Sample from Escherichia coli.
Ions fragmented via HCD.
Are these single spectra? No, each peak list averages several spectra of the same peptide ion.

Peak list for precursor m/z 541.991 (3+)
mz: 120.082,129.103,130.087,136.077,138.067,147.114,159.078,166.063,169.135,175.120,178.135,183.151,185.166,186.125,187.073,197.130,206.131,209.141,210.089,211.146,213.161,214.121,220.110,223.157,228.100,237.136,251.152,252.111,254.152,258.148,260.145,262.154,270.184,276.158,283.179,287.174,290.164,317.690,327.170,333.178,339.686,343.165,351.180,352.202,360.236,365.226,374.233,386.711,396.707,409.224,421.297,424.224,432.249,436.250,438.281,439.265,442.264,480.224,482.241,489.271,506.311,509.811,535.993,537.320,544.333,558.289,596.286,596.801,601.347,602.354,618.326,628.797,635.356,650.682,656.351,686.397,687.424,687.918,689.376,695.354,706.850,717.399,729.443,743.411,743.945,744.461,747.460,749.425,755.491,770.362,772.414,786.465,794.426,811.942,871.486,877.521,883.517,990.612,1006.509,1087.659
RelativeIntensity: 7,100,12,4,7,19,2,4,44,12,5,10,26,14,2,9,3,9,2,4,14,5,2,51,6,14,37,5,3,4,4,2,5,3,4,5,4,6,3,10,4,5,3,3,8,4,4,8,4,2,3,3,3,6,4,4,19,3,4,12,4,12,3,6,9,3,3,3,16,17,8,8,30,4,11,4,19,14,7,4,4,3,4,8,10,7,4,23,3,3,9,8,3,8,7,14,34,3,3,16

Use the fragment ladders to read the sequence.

Taking the precursor at m/z 541.991 with its charge of 3+, we get a neutral mass of 1622.951 Da.

y ions in order from the C-terminus, measured from water plus a proton (19.018):
y1 147.114: +128.096 = K
y2 276.158: +129.044 = E
y3 333.178: +57.020 = G
y4 432.249: +99.071 = V
y5 489.271: +57.022 = G
y6 602.354: +113.083 = L/I
y7 749.425: +147.071 = F
y8 877.521: +128.096 = K
y9 990.612: +113.091 = L/I
y10 1087.659: +97.047 = P
Delta mass, final y ion to intact peptide (MH+): 536.30 = residues left unassigned

b ladder, starting at 1.007 for a proton, read from the N-terminus:
b2 251.152: +250.145 = a gap that fits H + L/I (order open)
b3 352.202: +101.050 = T
b4 409.224: +57.022 = G
b5 537.320: +128.096 = K
b7 747.460: +210.140 = a gap that fits L/I + P (order open)

Partial sequence: {250.145}TGKPLKFLGVGEK. Each L may be isoleucine.

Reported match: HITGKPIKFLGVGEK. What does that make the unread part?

- HI: calculated 250.143, observed 250.145
Whole peptide: calculated 1622.951 Da, measured 1622.951.

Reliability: 99%
Peaks accounted for:
ion	m/z
y1	147.114
y2	276.158
y3	333.178
y4	432.249
y5	489.271
y6	602.354
y7	749.425
y8	877.521
y8(2+)	439.265
y9	990.612
y10	1087.659
y10(2+)	544.333
b2	251.152
b3	352.202
b4	409.224
b5	537.320
b6(2+)	317.690
b7	747.460
b7(2+)	374.233
b8(2+)	438.281
y1-H2O	129.103
y1-NH3	130.087
y2-H2O	258.148
b7-H2O	729.443
b7-H2O(2+)	365.226
a2	223.157
prec-H2O(3+)	535.993
internal GVG	214.121
internal LGV	270.184
internal GKP	283.179
internal TGK	287.174
internal GVGE	343.165
imm F	120.082